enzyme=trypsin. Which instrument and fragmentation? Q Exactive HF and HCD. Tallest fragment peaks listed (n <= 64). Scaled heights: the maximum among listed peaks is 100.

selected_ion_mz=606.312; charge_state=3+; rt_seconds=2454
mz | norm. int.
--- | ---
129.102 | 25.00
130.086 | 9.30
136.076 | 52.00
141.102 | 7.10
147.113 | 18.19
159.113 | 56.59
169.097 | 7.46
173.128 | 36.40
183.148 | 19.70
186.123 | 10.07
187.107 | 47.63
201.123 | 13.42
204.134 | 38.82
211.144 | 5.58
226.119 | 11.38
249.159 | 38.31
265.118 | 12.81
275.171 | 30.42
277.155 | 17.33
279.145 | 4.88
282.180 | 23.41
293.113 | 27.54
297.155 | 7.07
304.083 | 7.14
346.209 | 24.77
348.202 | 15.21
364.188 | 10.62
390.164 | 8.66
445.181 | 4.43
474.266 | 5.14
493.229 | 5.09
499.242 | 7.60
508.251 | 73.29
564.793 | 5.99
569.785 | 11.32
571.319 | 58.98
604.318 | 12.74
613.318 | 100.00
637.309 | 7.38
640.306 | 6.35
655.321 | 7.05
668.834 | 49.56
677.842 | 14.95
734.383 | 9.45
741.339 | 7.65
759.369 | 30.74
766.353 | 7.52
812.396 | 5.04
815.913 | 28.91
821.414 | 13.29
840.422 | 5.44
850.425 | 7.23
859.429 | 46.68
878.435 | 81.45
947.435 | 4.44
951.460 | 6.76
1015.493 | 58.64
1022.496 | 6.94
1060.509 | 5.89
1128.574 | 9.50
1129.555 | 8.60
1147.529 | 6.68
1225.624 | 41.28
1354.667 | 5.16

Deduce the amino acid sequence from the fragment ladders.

Taking the precursor at m/z 606.312 with its charge of 3+, we get a neutral mass of 1815.914 Da.

y ions in order from the C-terminus, measured from water plus a proton (19.018):
y1 147.113: +128.095 = K
y2 204.134: +57.021 = G
y3 275.171: +71.037 = A
y4 346.209: +71.038 = A
y5 474.266: +128.057 = Q
y6 571.319: +97.053 = P
y7 734.383: +163.064 = Y
y8 821.414: +87.031 = S
y9 878.435: +57.021 = G
y10 1015.493: +137.058 = H
y11 1128.574: +113.081 = L/I
y12 1225.624: +97.050 = P
y13 1354.667: +129.043 = E
From the end of the y ladder to the whole peptide (MH+): 462.25 = a gap that this step does not resolve

That gives <462.25>EPLHGSYPQAAGK; these steps do not settle the rest. Any L could be I.

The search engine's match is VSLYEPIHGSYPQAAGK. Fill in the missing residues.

462.25: VSLY, 462.248 by calculation
Whole peptide: calculated 1815.916 Da, measured 1815.914.

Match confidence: 0.99
Identified fragments: y1-H2O at 129.102, y1-NH3 at 130.086, immonium Y at 136.076, y1 at 147.113, a2 at 159.113, b2-H2O at 169.097, internal SL-CO at 173.128, internal PI-CO at 183.148, y2-H2O at 186.123, b2 at 187.107, internal SL at 201.123, y2 at 204.134, internal PI at 211.144, internal PQ at 226.119, internal LY-CO at 249.159, internal YE-CO at 265.118, y3 at 275.171, internal LY at 277.155, b3-H2O at 282.180, internal YE at 293.113, internal PQA at 297.155, y4 at 346.209, internal PIH at 348.202, internal SLY at 364.188, internal YEP at 390.164, internal HGSY at 445.181, y5 at 474.266, internal SLYE at 493.229, y10-H2O 2+ at 499.242, y10 2+ at 508.251, y11 2+ at 564.793, y6 at 571.319, y12-H2O 2+ at 604.318, y12 2+ at 613.318, internal PIHGSY at 655.321, y13-H2O 2+ at 668.834, y13 2+ at 677.842, y7 at 734.383, y14 2+ at 759.369, y15 2+ at 815.913, y8 at 821.414, y16-H2O 2+ at 850.425, y16 2+ at 859.429, y9 at 878.435, y10 at 1015.493, y11 at 1128.574, y12 at 1225.624, y13 at 1354.667